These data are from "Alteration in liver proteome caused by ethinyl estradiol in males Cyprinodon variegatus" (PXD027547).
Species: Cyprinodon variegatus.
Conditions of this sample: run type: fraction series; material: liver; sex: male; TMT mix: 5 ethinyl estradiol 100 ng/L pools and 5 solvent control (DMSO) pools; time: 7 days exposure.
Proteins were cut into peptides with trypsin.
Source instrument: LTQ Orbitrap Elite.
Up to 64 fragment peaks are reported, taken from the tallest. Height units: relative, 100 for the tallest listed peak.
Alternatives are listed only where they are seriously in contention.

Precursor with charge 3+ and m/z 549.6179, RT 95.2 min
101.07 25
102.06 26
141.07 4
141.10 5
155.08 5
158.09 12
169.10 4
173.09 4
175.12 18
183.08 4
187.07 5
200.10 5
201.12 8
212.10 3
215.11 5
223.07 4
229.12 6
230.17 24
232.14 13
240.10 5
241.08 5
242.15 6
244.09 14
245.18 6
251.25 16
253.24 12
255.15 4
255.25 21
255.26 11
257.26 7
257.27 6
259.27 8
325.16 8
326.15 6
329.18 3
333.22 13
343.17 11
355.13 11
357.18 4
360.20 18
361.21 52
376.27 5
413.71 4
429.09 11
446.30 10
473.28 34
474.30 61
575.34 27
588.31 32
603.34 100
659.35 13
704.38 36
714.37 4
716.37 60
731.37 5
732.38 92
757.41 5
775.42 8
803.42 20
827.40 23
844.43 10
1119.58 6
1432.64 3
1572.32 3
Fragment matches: imm. Q (101.07), imm. E (102.06), y1-NH3+ (158.09), y1+ (175.12), internal-AD (187.07), internal-AQ (200.10), internal-DL-CO (201.12), y2-NH3+ (215.11), internal-DL (229.12), whole tag (230.17), y2+ (232.14), internal-LQ (242.15), internal-GAD (244.09), a1+ (333.22), y3-NH3+ (343.17), internal-DLQ (357.18), y3+ (360.20), b1+ (361.21), y8-H2O++ (413.71), a2+ (446.30), y4+ (473.28), b2+ (474.30), a3+ (575.34), y5+ (588.31), b3+ (603.34), y6+ (659.35), a4+ (704.38), b4-H2O+ (714.37), y7+ (716.37), b4+ (732.38), a5+ (775.42), b5+ (803.42), y8-NH3+ (827.40), y8+ (844.43)
Top hit: [TMT6plex]-MLEEAQGADLQGR
Reliability: 0.99
Alternative assignments: none
Mods: a TMT 6/10/11-plex tag on the N-terminus; Elemental formula: C65[13C]4H116N19[15N]O24S; Calculated monoisotopic mass: 1645.8297 Da; Intensity explained: 80%; Cleavages seen: 12 of 12; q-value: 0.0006; Protein: Nucleolin (A0A3Q2CX89)